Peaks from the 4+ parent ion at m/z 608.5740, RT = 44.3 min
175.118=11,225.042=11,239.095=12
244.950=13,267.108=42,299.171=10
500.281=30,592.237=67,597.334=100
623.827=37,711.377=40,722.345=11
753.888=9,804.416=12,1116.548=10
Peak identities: 597.334 -> y5; 267.108 -> b2; 711.377 -> y6; 623.827 -> b11++; 500.281 -> y4; 804.416 -> b14++; 175.118 -> y1; 299.171 -> y5++; 753.888 -> b13++
Peptide call: HETPLNIRPTSPYTLNPPVER
Posterior probability: 90%
Molecular formula: C108H171N31O33
Precursor mass error: +0.5 ppm
Matched intensity: 70%
Bond coverage: 8 of 20
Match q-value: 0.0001
Source protein: GTP cyclohydrolase 1 (FOL2, P51601)
Residues: 13-33
Taxon: Saccharomyces cerevisiae
Measured neutral mass: 2430.267 Da

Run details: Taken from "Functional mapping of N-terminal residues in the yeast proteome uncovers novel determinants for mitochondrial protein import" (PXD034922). organism=Saccharomyces cerevisiae. The sample: strain: BY4741; material: cells; genotype: NAT3-protein A tagged; treatment: bait Nat3p (NatB); extract: IgG affinity purification of translating ribosomes (sel-TRAP). Enzyme: trypsin. Mass spectrometer Q Exactive, fragmentation HCD.